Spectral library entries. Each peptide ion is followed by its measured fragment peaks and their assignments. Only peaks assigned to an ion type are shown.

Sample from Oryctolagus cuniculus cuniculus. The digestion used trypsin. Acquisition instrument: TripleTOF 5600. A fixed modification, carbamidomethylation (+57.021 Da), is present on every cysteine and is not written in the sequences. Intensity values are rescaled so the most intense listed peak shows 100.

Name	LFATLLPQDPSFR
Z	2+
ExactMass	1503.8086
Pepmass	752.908
m/z (Th)|Abundance|assignment
101.0723|3|immonium Q
120.0806|21|immonium F
158.0931|4|y1-NH3
175.1200|5|y1
185.0935|3|int. PS
187.1421|2|int. TL-CO
199.1814|3|int. LL-CO
215.1401|7|int. TL
227.1764|4|int. LL
233.1656|18|a2
261.1594|19|b2
302.1504|14|int. FAT-H2O
305.1607|2|y2-NH3
320.1626|6|int. FAT
322.1897|3|y2
332.2014|5|b3
341.1445|11|int. PQD
415.2316|12|b4-H2O
433.2408|4|b4
454.2302|3|int. LPQD
488.2557|4|y4-H2O
489.2469|12|y4-NH3
506.2689|100|y4
518.3359|4|a5
528.3161|6|b5-H2O
546.3244|4|b5
604.2695|4|y5-NH3
621.3026|3|y5
749.3661|2|y6
829.3763|5|y7-NH3
846.4063|74|y7
959.4864|15|y8
1072.5804|9|y9
1173.6230|8|y10
1244.6648|9|y11
Est. probability: 0.99

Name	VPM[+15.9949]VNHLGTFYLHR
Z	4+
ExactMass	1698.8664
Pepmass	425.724
m/z (Th)|Abundance|assignment
110.0728|100|immonium H
120.0812|61|immonium F
136.0765|73|immonium Y
158.0939|13|y1-NH3
175.1208|44|y1
221.1284|16|int. TF-CO
223.1569|17|int. HL-CO
245.0975|46|int. PM[+15.9949]
249.1229|7|int. TF
251.1518|25|int. HL
288.1341|15|int. GTF-H2O
294.1706|12|y2-H2O
295.1537|42|y2-NH3
306.1477|12|int. GTF
312.1797|84|y2
344.1678|15|b3
361.1545|9|int. M[+15.9949]VN
408.2374|22|y3-NH3
458.2131|33|int. PM[+15.9949]VN
498.2173|13|int. M[+15.9949]VNH
571.2922|9|y4-NH3
588.3228|92|y4
735.3979|44|y5
836.4460|21|y6
875.4731|8|y7-H2O
876.4449|12|y7-NH3
893.4622|90|y7
1006.5461|44|y8
Est. probability: 0.99

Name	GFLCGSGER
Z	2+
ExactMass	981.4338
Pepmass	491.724
m/z (Th)|Abundance|assignment
120.0822|25|immonium F
133.0435|8|immonium C(cam)
175.1195|13|y1
177.1033|35|a2
205.0957|19|b2
333.1374|5|y6(2+)
344.1545|8|y3-NH3
389.6838|6|y7(2+)
431.1862|5|y4-NH3
448.2170|16|y4
488.2094|8|y5-NH3
505.2379|71|y5
665.2690|100|y6
778.3547|48|y7
Est. probability: 0.99